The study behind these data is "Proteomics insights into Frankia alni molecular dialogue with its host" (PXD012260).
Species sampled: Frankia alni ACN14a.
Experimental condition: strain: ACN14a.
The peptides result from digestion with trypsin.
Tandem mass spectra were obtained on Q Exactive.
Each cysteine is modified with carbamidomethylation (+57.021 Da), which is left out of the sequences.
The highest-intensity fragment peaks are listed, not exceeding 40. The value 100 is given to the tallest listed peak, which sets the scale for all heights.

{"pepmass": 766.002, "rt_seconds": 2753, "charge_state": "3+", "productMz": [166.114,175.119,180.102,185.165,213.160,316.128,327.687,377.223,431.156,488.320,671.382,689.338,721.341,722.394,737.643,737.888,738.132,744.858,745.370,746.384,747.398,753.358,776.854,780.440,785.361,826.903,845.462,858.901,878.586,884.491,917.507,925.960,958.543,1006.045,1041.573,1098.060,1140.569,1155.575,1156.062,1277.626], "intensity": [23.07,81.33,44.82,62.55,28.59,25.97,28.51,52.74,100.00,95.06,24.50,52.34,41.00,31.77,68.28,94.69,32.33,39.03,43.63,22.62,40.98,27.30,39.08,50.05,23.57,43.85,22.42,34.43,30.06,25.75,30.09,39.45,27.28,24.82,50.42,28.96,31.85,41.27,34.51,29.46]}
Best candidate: EGFDMFQTM(+15.99)M(+15.99)EGIKEESVR
Probability: 90%
Share of listed intensity explained: 31%; Bond coverage: 6 of 18; Source protein: Protein translocase subunit SecA (secA, Q0RR55); Measured neutral mass: 2294.984 Da
Marked peaks:
b(4)-H2O+: 431.156
y(1)+: 175.119
y(12)-CH4SO++: 689.338
y(14)-CH4SO++: 826.903
y(12)++: 721.341
y(6)+: 747.398
y(13)-NH3++: 776.854
y(14)++: 858.901
y(8)+: 917.507
b(3)-H2O+: 316.128
y(13)++: 785.361